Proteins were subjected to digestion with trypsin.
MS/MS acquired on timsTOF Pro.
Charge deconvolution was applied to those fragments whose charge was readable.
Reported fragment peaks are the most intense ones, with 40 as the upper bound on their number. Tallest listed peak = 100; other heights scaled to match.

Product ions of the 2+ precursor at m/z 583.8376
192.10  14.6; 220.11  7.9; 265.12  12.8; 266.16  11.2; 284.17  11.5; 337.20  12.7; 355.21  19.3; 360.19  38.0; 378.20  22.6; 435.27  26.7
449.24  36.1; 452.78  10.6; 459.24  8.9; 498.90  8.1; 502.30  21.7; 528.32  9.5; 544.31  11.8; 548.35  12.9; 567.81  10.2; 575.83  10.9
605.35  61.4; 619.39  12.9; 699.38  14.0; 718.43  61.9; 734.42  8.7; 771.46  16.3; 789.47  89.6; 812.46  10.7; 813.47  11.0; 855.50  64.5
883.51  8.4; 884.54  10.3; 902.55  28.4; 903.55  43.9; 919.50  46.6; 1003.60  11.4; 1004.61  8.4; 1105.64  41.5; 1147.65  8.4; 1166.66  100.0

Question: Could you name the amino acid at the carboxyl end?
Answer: Lysine (K)

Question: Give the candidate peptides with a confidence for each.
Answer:
* YTIAIHIAHK, probability 99%

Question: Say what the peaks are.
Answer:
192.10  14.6 unknown; 220.11  7.9 unknown; 265.12  12.8 b2; 266.16  11.2 unknown; 284.17  11.5 y2; 337.20  12.7 y3-H2O; 355.21  19.3 y3; 360.19  38.0 b3-H2O; 378.20  22.6 b3; 435.27  26.7 IAIH internal
449.24  36.1 b4; 452.78  10.6 unknown; 459.24  8.9 HIAH internal; 498.90  8.1 unknown; 502.30  21.7 y9++; 528.32  9.5 unknown; 544.31  11.8 b5-H2O; 548.35  12.9 unknown; 567.81  10.2 unknown; 575.83  10.9 unknown
605.35  61.4 y5; 619.39  12.9 unknown; 699.38  14.0 b6; 718.43  61.9 y6; 734.42  8.7 unknown; 771.46  16.3 unknown; 789.47  89.6 y7; 812.46  10.7 b7; 813.47  11.0 b7 iso1; 855.50  64.5 a8
883.51  8.4 b8; 884.54  10.3 unknown; 902.55  28.4 y8; 903.55  43.9 unknown; 919.50  46.6 unknown; 1003.60  11.4 y9; 1004.61  8.4 unknown; 1105.64  41.5 unknown; 1147.65  8.4 unknown; 1166.66  100.0 precursor

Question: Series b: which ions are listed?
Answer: b2, b3, b4, b6, b7 and b8.

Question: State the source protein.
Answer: Protein EOLA1 (Eola1, Q9D1F3), residues 37 to 46.

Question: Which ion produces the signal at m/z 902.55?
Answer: m/z 902.55 is y8: the last 8 residues (IAIHIAHK), charge 1+.